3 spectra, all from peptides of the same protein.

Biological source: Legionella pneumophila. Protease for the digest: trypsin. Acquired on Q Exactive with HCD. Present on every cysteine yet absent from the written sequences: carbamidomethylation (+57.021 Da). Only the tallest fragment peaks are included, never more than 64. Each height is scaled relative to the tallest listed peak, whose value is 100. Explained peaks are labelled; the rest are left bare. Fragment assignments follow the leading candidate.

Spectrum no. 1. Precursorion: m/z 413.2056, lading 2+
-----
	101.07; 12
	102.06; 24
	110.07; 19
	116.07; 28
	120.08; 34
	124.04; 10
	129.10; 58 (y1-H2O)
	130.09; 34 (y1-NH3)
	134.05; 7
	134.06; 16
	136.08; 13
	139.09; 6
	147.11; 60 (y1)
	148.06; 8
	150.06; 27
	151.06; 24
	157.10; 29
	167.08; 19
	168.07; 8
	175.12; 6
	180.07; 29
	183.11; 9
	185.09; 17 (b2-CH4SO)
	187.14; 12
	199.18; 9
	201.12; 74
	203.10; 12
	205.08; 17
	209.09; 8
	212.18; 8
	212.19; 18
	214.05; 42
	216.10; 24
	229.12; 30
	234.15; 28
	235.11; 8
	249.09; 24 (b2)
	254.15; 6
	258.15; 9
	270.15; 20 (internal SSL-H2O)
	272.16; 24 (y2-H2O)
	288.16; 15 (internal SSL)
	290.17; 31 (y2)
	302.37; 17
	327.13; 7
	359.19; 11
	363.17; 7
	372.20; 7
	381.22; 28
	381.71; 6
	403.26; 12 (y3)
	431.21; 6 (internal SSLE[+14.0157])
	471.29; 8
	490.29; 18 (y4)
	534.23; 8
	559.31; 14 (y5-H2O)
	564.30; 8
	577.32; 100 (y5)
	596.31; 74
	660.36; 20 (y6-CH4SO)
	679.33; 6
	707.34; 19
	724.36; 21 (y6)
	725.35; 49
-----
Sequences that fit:
  TM[+15.9949]SSLE[+14.0157]K, 90%

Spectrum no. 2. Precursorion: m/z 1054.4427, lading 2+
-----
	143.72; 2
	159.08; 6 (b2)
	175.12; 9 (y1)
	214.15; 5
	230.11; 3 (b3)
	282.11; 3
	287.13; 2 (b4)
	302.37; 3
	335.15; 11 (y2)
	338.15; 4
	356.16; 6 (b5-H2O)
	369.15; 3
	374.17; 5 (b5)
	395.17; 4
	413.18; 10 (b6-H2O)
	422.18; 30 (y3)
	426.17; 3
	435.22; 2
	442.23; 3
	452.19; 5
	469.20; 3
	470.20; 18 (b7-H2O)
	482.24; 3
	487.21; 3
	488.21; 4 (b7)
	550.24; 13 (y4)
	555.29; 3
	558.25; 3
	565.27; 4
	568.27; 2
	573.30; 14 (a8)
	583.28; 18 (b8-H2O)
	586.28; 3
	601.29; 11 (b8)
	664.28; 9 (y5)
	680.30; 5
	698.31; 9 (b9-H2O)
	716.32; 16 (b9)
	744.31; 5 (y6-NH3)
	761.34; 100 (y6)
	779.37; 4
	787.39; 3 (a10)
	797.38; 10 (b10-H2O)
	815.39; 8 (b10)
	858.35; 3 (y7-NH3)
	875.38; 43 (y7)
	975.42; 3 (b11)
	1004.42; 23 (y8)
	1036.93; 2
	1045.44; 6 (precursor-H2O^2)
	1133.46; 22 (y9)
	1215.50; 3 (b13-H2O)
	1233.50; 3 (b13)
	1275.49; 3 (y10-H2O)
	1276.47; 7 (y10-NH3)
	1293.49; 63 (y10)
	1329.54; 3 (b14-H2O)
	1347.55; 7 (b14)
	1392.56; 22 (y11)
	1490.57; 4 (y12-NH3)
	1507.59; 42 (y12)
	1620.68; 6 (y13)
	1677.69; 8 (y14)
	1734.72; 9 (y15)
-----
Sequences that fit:
  TGAGSGGIDVCEENPNQSCR, 99%

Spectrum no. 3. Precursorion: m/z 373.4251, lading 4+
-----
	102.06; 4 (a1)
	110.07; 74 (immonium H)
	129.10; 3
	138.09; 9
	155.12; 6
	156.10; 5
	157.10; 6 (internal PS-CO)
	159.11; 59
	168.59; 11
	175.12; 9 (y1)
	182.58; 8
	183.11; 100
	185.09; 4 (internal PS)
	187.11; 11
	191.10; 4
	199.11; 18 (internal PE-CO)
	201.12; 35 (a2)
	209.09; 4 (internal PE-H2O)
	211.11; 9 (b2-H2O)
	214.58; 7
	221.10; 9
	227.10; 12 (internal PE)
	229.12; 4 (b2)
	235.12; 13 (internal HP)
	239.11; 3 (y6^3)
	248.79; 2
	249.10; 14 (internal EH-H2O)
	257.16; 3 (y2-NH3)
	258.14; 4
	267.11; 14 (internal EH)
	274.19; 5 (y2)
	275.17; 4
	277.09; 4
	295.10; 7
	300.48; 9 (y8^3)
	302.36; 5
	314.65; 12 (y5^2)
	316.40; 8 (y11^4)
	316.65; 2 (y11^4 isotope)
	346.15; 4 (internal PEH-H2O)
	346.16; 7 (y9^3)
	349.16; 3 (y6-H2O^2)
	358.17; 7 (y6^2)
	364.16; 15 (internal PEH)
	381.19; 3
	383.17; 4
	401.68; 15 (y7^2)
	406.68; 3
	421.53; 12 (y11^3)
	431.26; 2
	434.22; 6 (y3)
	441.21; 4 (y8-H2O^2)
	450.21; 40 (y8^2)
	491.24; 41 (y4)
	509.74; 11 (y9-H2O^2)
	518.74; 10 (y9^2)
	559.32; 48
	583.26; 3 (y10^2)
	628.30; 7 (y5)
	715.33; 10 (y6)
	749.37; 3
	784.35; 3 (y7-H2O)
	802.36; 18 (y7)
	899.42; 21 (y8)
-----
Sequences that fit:
  EVPEHPSSHGCVR, 99%

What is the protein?
Enhanced entry protein EnhA (C3928_04245, A0A0C9NYS4).

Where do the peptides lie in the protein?
TGAGSGGIDVCEENPNQSCR (83-102), EVPEHPSSHGCVR (150-162), TMSSLEK (195-201).

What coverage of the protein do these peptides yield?
40 of 203 residues covered (20%).